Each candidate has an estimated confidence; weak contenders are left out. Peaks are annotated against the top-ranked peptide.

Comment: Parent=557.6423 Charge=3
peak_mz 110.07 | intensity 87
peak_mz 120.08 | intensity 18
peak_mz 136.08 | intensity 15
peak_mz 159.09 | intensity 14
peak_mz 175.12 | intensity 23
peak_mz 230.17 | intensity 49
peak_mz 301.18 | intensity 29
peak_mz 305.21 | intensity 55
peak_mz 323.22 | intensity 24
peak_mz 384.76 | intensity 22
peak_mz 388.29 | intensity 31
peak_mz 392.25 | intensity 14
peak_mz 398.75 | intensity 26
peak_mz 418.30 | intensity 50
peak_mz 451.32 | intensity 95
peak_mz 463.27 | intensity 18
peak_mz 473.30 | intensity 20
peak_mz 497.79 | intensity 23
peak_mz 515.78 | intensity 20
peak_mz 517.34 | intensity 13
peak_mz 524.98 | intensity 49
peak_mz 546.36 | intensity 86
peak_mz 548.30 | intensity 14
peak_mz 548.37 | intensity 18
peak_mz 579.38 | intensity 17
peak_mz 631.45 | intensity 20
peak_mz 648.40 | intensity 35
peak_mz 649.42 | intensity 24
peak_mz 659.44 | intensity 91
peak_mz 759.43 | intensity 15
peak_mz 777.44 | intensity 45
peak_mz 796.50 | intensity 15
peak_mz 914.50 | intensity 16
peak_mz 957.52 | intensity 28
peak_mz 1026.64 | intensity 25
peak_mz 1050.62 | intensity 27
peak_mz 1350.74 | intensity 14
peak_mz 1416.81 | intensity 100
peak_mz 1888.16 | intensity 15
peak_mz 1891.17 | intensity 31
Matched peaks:
y1 451.32
y2 579.38
b1 418.30
b2 546.36
b3 659.44
b4 796.50
b4++ 398.75
b5++ 463.27
y3-H3PO4 648.40
y4-H3PO4 777.44
y5-H3PO4 914.50
b6-H3PO4++ 497.79
a3 631.45
precursor-H3PO4+++ 524.98
immonium H 110.07
whole tag 305.21
Suggested sequence: (tmtpro)-LQLHES(ph)QK(tmtpro) (prob. 99%)
Monoisotopic mass: 1669.9050 Da; Precursor error: +0.1 ppm; Intensity explained: 55%; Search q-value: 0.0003; Species: Mus musculus; Observed mass: 1669.905 Da; Stretches of unproven order: none

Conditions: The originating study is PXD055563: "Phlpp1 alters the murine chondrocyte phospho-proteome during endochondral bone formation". Organism(s): Mus musculus. The sample: material: chondrocytes; extract: phosphopeptide enriched (Fe-NTA); fraction: 04. Protein cleavage by trypsin. Mass spectrometer: Orbitrap Fusion Lumos.